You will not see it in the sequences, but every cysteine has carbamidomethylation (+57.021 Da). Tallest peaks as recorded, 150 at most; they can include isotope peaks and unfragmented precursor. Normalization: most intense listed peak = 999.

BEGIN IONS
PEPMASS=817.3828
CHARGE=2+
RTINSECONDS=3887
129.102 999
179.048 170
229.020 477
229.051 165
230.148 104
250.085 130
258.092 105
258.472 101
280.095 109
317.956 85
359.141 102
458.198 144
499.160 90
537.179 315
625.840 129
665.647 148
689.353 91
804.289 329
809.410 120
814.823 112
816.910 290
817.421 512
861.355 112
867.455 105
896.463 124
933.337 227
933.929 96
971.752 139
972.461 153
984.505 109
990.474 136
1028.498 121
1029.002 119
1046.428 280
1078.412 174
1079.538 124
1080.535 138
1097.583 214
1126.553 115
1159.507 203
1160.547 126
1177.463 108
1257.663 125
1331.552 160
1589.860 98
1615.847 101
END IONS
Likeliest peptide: KEVAELEANLPCTC (probable)
PTMs: only the fixed ones | Elemental formula: C67H112N18O25S2 | Calculated monoisotopic mass: 1632.7487 Da | Backbone bonds with an ion: 4 of 13 | Protein: NEDD8-conjugating enzyme UBE2F (UBE2F, Q969M7) | Position in protein: 39-52 | Observed mass: 1632.751 Da | Order not fixed by the main ion series: K1-N9, P11-C12
Interpreted peaks:
537.179  y4
1097.583  b10
179.048  y1
984.505  b9
280.095  y2
230.148  a2

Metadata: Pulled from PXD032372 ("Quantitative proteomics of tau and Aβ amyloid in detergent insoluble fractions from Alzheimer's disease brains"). Species sampled: Homo sapiens. The sample: material: frontal cortex; clinical group: Alzheimer's disease. The enzyme used for digestion was Lys-N. The spectra come from Orbitrap Eclipse, and fragmentation was by HCD.